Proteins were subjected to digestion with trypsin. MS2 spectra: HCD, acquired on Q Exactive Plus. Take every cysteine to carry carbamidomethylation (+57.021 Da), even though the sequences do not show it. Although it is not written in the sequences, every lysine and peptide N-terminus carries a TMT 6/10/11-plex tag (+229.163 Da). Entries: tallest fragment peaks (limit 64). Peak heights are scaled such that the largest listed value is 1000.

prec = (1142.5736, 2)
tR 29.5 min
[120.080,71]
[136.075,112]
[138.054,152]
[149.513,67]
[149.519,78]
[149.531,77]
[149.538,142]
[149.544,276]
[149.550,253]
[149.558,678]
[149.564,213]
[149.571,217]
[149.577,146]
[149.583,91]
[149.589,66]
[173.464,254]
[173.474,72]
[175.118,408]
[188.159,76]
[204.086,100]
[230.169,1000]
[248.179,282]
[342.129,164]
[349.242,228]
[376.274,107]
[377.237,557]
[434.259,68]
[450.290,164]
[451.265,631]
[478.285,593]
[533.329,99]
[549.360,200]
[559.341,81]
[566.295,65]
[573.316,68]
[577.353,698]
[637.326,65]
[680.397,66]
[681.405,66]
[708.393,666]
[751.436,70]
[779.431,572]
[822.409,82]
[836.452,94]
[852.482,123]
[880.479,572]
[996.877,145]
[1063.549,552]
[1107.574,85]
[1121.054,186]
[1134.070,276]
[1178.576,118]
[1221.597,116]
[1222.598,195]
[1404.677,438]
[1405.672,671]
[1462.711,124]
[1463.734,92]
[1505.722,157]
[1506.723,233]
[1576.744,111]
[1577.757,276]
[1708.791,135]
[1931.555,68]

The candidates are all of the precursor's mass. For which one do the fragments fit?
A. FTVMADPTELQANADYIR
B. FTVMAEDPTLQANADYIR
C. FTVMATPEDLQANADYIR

C, peptide FTVMATPEDLQANADYIR.

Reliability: 99%
Peak annotations:
y1 +R 175.118
y3 +YI 451.265
y4 +D 566.295
y5 +A 637.326
y7 +AN 822.409
y9 +LQ 1063.549
y10 +D 1178.576
y12 +PE 1404.677
y13 +T 1505.722
y14 +A 1576.744
b1 +F 377.237
b2 +T 478.285
b3 +V 577.353
b4 +M 708.393
b5 +A 779.431
b6 +T 880.479
b9 +PED 1221.597
b3-H2O 559.341
a1 349.242
a2 450.290
a3 549.360
a4 680.397
a5 751.436
a6 852.482
prec-NH3^2 1134.070
internal-PED 342.129
Imm-F 120.080
Imm-Y 136.075
intact tag 230.169
y12 isotope 1405.672
y13 isotope 1506.723